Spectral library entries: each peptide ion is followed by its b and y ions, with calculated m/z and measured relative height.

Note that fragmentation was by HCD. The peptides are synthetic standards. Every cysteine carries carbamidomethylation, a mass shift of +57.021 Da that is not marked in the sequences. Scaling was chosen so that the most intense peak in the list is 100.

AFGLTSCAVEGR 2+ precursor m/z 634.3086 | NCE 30
175.119;10 [y1]
219.113;21 [b2]
232.140;11 [y2]
276.134;51 [b3]
361.183;8 [y3]
389.218;3 [b4]
440.203;2 [y8++]
460.251;3 [y4]
531.289;10 [y5]
691.319;20 [y6]
778.351;56 [y7]
879.399;100 [y8]
992.483;9 [y9]
1049.504;61 [y10]

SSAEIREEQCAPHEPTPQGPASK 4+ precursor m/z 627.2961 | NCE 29
147.113;4 [y1]
175.071;26 [b2]
234.145;4 [y2]
246.108;2 [b3]
342.687;13 [y7++]
375.151;3 [b4]
402.235;4 [y4]
441.738;4 [y9++]
459.256;11 [y5]
499.225;2 [b13+++]
542.239;1 [b14+++]
574.788;3 [y11++]
587.315;2 [y6]
608.272;2 [b16+++]
623.315;26 [y12++]
658.833;2 [y13++]
673.650;8 [y18+++]
684.367;17 [y7]
702.317;3 [b19+++]
711.344;26 [y19+++]
738.849;4 [y14++]
754.359;37 [y20+++]
773.379;5 [b7]
778.038;100 [y21+++]
787.357;3 [b22+++]
802.878;3 [y15++]
807.048;27 [y22+++]
812.855;4 [b14++]
882.468;17 [y9]
911.905;8 [b16++]
1245.622;2 [y12]

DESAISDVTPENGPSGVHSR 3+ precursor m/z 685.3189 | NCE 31
175.119;10 [y1]
245.077;53 [b2]
262.151;11 [y2]
332.109;26 [b3]
370.196;4 [y7++]
398.707;4 [y8++]
399.210;16 [y3]
455.728;5 [y9++]
498.278;3 [y4]
516.230;9 [b5]
520.249;3 [y10++]
555.300;9 [y5]
568.776;100 [y11++]
619.300;39 [y12++]
668.834;11 [y13++]
726.347;8 [y14++]
739.385;19 [y7]
769.863;40 [y15++]
796.406;20 [y8]
826.405;14 [y16++]
861.924;6 [y17++]
905.440;11 [y18++]
910.449;20 [y9]
1039.492;7 [y10]
1136.544;66 [y11]
1237.592;12 [y12]

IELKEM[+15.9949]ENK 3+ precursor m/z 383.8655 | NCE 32
147.113;63 [y1]
243.134;39 [b2]
261.156;100 [y2]
390.198;24 [y3]
397.689;66 [y6++]
445.220;2 [b7++]
454.231;33 [y7++]
502.242;3 [b8++]
518.753;8 [y8++]
537.234;31 [y4]
666.276;92 [y5]
794.371;51 [y6]
907.455;3 [y7]

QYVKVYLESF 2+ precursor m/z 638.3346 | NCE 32
166.086;100 [y1]
253.118;96 [y2]
292.129;11 [b2]
391.198;7 [b3]
781.424;7 [b6]
885.472;6 [y7]
894.508;6 [b7]
984.540;11 [y8]
1023.551;7 [b8]

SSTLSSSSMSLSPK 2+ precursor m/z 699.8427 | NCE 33
147.113;9 [y1]
175.071;9 [b2]
244.166;40 [y2]
276.119;19 [b3]
331.198;38 [y3]
389.203;5 [b4]
444.282;5 [y4]
476.235;4 [b5]
531.314;13 [y5]
749.386;18 [y7]
836.418;27 [y8]
923.450;47 [y9]
1010.482;100 [y10]
1123.566;18 [y11]
1224.614;6 [y12]

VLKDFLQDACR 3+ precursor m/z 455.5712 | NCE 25
168.078;1 [y2++]
175.119;8 [y1]
203.597;3 [y3++]
213.160;20 [b2]
261.110;3 [y4++]
302.179;1 [b5++]
325.140;9 [y5++]
335.150;14 [y2]
341.255;1 [b3]
358.721;5 [b6++]
381.682;1 [y6++]
406.187;40 [y3]
422.750;4 [b7++]
456.282;9 [b4]
480.263;3 [b8++]
512.729;1 [y8++]
521.214;100 [y4]
576.777;91 [y9++]
603.350;24 [b5]
633.319;56 [y10++]
649.272;49 [y5]
716.434;15 [b6]
762.356;3 [y6]
844.493;1 [b7]
909.425;3 [y7]
959.520;1 [b8]
1024.452;9 [y8]
1030.557;1 [b9]
1152.547;1 [y9]

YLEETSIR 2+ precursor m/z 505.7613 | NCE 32
175.119;7 [y1]
238.645;1 [y4++]
277.155;15 [b2]
288.203;2 [y2]
375.235;5 [y3]
406.197;2 [b3]
424.230;1 [y7++]
476.283;17 [y4]
535.240;1 [b4]
605.325;26 [y5]
734.368;100 [y6]
847.452;21 [y7]

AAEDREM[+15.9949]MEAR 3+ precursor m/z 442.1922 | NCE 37
143.081;32 [b2]
175.119;49 [y1]
246.156;100 [y2]
272.130;5 [b5++]
375.199;12 [y3]
469.713;10 [y7++]
506.239;25 [y4]
527.226;12 [y8++]
591.748;11 [y9++]
627.266;11 [y10++]

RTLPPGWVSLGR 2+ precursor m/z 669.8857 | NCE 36
175.119;57 [y1]
232.140;9 [y2]
258.156;10 [b2]
345.224;9 [y3]
371.240;30 [b3]
404.727;11 [b7++]
432.257;11 [y4]
436.243;11 [y8++]
454.261;3 [b8++]
468.293;3 [b4]
484.769;54 [y9++]
497.777;3 [b9++]
531.325;9 [y5]
622.367;27 [b6]
717.404;7 [y6]
774.426;12 [y7]
808.446;32 [b7]
871.478;43 [y8]
907.515;14 [b8]
968.531;100 [y9]
994.547;17 [b9]
1081.615;33 [y10]
1107.631;7 [b10]
1164.652;21 [b11]
1182.663;53 [y11]

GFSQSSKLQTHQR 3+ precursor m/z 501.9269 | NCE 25
175.119;1 [y1]
205.097;15 [b2]
220.622;1 [y3++]
271.146;1 [y4++]
292.129;4 [b3]
303.178;2 [y2]
391.717;1 [y6++]
420.188;1 [b4]
440.236;3 [y3]
455.764;2 [y7++]
482.248;1 [b9++]
499.281;9 [y8++]
507.220;1 [b5]
532.772;1 [b10++]
541.284;5 [y4]
542.797;39 [y9++]
601.302;1 [b11++]
606.826;18 [y10++]
650.342;100 [y11++]
665.331;1 [b12++]
669.343;2 [y5]
722.347;1 [b7]
782.427;2 [y6]
835.431;1 [b8]
997.554;1 [y8]

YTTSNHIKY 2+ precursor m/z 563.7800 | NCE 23
182.081;11 [y1]
265.118;55 [b2]
310.176;35 [y2]
423.260;6 [y3]
431.725;25 [y7++]
473.243;51 [b8++]
482.248;33 [y8++]
560.319;5 [y4]
674.362;4 [y5]
704.300;13 [b6]
761.394;18 [y6]
817.384;40 [b7]
862.442;100 [y7]
945.479;12 [b8]
963.489;24 [y8]

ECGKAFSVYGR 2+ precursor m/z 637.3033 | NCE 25
175.119;7 [y1]
232.140;7 [y2]
290.081;22 [b2]
347.102;6 [b3]
395.204;21 [y3]
464.256;9 [y8++]
475.197;8 [b4]
492.767;32 [y9++]
494.272;9 [y4]
546.234;17 [b5]
572.782;68 [y10++]
581.304;37 [y5]
693.302;8 [b6]
728.373;64 [y6]
780.334;3 [b7]
799.410;100 [y7]
879.403;3 [b8]
927.505;11 [y8]
984.526;46 [y9]
1042.466;3 [b9]